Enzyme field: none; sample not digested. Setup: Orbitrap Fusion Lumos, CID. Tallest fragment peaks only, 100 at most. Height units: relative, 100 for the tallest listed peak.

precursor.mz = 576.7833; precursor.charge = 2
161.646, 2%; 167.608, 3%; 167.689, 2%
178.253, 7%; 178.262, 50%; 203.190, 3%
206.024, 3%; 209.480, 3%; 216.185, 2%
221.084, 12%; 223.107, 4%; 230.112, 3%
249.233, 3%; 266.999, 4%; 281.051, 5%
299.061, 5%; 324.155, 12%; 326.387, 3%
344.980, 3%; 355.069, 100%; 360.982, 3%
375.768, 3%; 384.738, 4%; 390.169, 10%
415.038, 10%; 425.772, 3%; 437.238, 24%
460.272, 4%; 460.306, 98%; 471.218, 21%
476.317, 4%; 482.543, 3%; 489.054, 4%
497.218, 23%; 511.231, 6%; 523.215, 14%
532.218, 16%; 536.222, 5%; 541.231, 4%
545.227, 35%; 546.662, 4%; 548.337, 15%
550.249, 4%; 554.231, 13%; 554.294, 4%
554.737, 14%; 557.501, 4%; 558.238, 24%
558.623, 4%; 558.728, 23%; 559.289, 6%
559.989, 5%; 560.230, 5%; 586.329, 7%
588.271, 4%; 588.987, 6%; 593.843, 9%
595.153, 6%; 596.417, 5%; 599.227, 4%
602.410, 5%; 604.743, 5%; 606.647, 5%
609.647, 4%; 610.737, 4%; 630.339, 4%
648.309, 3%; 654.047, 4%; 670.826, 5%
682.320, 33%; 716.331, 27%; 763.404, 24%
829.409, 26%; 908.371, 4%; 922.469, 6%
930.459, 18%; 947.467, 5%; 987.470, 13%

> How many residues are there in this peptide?
Peptide length = 10 residues.

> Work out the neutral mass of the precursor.
The expression (m/z − 1.00728) × 2 evaluates to 1151.552 Da.

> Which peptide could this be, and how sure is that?
1. IEM[+15.9949]PTQITGF	99%

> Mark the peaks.
223.107 is y_2, 324.155 is y_3, 437.238 is y_4, 763.404 is y_7, 390.169 is b_3, 588.271 is b_5, 716.331 is b_6, 829.409 is b_7, 930.459 is b_8, 987.470 is b_9

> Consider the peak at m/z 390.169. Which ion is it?
The peak at m/z 390.169 belongs to b_3, i.e. the first 3 residues (IEM), charge 1+.

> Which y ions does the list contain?
y2, y3, y4 and y7.